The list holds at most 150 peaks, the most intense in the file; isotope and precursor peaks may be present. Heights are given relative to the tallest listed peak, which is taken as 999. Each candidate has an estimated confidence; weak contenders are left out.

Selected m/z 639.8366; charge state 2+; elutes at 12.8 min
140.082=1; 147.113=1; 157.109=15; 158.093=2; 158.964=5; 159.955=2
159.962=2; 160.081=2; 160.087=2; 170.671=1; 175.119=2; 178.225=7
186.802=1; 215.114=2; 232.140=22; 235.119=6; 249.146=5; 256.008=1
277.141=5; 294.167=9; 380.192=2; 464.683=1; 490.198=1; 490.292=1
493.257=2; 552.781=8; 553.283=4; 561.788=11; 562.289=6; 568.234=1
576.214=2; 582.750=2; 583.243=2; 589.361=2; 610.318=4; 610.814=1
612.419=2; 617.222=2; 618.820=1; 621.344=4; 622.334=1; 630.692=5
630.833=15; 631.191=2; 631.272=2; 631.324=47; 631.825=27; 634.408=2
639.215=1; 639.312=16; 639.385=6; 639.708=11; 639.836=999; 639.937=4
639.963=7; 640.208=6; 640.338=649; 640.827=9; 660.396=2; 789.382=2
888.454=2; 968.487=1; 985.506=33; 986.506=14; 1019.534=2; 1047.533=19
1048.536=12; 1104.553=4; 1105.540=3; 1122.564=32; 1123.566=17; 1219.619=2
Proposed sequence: RHPVVAGGSGEGR
Confidence: secure, 99%
Lower-ranked matches: none
Modified residues: none
Formula: C52H87N21O17
Theoretical neutral mass: 1277.6589 Da
Mass error: -0.2 ppm
Share of listed intensity explained: 63%
Taxon: Mus musculus
Neutral mass: 1277.659 Da
Assignments: 157.109 (y1-H2O+), 158.093 (y1-NH3+), 175.119 (y1+), 215.114 (y2-NH3+), 232.140 (y2+), 235.119 (internal HP), 277.141 (b2-NH3+), 294.167 (b2+), 490.292 (b4+), 493.257 (y11++), 552.781 (b12++), 553.283 (b12++ iso1), 561.788 (y12++), 562.289 (y12++ iso1), 589.361 (b5+), 630.833 (parent-H2O++), 631.324 (parent-NH3++), 631.825 (parent-NH3++ iso1), 639.836 (parent++), 660.396 (b6+), 789.382 (y9+), 888.454 (y10+), 968.487 (y11-NH3+), 985.506 (y11+), 986.506 (y11+ iso1), 1019.534 (a11+), 1047.533 (b11+), 1048.536 (b11+ iso1), 1104.553 (b12+), 1105.540 (y12-NH3+), 1122.564 (y12+), 1123.566 (y12+ iso1)

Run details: The sample comes from Mus musculus. Anti-FLAG M2 co-immunoprecipitation from nuclear extracts of Tbl1x-3xFlag trophoblast stem cells; on-bead trypsin/LysC digestion; nano RSLC coupled to Orbitrap Fusion Lumos or Q Exactive HF. Sample conditions: strain: TSGFP trophoblast stem cell line; material: trophoblast stem cells; genotype: Tbl1x-3xFlag overexpression; treatment: PD0325901; dose: 3 µM; extract: anti-FLAG co-immunoprecipitation of nuclear extract, on-bead digest; method: Orbitrap Fusion Lumos. Proteins were digested with trypsin. Fragmentation was carried out by HCD.